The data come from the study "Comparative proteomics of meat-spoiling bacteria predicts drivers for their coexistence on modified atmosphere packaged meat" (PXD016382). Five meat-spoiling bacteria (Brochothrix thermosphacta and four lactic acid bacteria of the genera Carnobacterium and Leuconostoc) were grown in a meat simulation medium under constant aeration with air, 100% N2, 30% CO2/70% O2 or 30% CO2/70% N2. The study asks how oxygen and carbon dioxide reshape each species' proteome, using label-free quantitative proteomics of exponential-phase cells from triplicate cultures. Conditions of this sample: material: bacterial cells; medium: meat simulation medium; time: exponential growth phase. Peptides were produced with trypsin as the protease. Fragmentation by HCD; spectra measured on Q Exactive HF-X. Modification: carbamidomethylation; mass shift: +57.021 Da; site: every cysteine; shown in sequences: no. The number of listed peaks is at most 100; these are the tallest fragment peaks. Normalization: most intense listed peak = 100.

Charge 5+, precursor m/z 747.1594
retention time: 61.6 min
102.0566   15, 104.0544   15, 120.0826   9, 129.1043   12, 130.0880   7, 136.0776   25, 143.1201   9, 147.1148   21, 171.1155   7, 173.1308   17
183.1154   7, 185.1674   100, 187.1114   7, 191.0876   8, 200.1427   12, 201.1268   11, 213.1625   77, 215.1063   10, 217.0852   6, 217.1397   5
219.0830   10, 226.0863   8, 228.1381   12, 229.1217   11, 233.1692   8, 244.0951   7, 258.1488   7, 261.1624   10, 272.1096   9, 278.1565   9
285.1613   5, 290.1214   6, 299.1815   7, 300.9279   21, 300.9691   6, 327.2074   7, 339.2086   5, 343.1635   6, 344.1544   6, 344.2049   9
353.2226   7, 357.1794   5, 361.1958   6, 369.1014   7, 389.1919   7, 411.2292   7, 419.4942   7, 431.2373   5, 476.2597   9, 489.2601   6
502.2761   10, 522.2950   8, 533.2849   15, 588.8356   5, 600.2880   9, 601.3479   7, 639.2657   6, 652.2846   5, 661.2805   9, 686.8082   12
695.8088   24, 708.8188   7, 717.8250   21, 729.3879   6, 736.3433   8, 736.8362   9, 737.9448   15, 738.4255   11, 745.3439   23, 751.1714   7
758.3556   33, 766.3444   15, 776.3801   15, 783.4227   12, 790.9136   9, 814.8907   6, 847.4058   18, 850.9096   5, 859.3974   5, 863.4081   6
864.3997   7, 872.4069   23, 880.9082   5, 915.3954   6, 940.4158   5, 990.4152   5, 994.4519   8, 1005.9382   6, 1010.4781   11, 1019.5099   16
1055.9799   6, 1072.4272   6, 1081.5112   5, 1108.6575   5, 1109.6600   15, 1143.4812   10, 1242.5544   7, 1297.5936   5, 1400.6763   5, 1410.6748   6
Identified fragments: y1 at 147.1148, y2 at 278.1565, y4 at 476.2597, y5 at 533.2849, y7 at 776.3801, y8 at 847.4058, y9 at 1010.4781, y10 at 1081.5112, y12^2 at 661.2805, y13^2 at 717.8250, y16^2 at 880.9082, b2 at 213.1625, b3 at 344.2049, b4 at 431.2373, b5 at 502.2761, b6 at 601.3479, b13 at 1400.6763, b14^2 at 758.3556, b15^2 at 814.8907, b16^2 at 872.4069, y1-18 at 129.1043, y1-17 at 130.0880, y3-18 at 361.1958, y12-18^2 at 652.2846, y13-18^2 at 708.8188, b16-18^2 at 863.4081, a2 at 185.1674, internal AV-28 at 143.1201, internal AV at 171.1155, internal IS-28 at 173.1308, internal IS-18 at 183.1154, internal DV-28 at 187.1114, internal MS-28 at 191.0876, internal NL-28 at 200.1427, internal IS at 201.1268, internal DV at 215.1063, internal MS at 219.0830, internal EN-18 at 226.0863, internal NL at 228.1381, internal DL at 229.1217, internal EN at 244.0951, internal SAV at 258.1488, internal MSA-18 at 272.1096, internal VAN at 285.1613, internal MSA at 290.1214, internal NLV at 327.2074, internal VEN at 343.1635, internal ENL at 357.1794, internal MSAV at 389.1919, immonium E at 102.0566, immonium M at 104.0544, immonium Y at 136.0776
What it could be: {"VLMSAVANAEHNYDLDVENLVISEAYANEGPTMK and an aluminium ion in place of three protons (+23.958 Da), position not fixed by the fragments": "90%"}
Observed mass: 3730.761 Da